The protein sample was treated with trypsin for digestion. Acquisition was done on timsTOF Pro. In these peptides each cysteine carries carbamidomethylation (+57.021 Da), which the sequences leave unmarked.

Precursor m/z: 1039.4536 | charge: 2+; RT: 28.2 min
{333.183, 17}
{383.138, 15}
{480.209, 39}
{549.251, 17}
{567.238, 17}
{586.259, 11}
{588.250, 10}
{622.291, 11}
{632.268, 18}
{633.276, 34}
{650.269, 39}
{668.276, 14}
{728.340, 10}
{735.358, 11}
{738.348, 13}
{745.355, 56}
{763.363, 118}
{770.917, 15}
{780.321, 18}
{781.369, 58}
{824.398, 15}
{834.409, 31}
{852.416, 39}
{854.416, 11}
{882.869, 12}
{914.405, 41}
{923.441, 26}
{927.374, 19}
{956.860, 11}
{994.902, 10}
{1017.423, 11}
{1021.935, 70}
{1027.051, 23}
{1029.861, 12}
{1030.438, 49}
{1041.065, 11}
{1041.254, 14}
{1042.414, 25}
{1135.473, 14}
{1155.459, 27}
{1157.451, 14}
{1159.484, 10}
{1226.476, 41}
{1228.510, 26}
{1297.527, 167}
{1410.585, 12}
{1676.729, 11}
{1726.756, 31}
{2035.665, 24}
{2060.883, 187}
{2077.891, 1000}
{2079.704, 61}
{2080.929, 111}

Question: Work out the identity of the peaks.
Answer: y3 (333.183), b4 (480.209), b5 (567.238), b6-H2O (650.269), b6 (668.276), b7-H2O (763.363), b7 (781.369), b8-H2O (834.409), b8 (852.416), y17²⁺ (914.405), b9 (923.441), p-H2O²⁺ (1030.438), b11-NH3 (1135.473), y10 (1155.459), y11 (1226.476), y12 (1297.527), y16 (1726.756), p (2077.891)

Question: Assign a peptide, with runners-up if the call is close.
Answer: SYTQSTIAANDFDSDETGR (confidence 99%)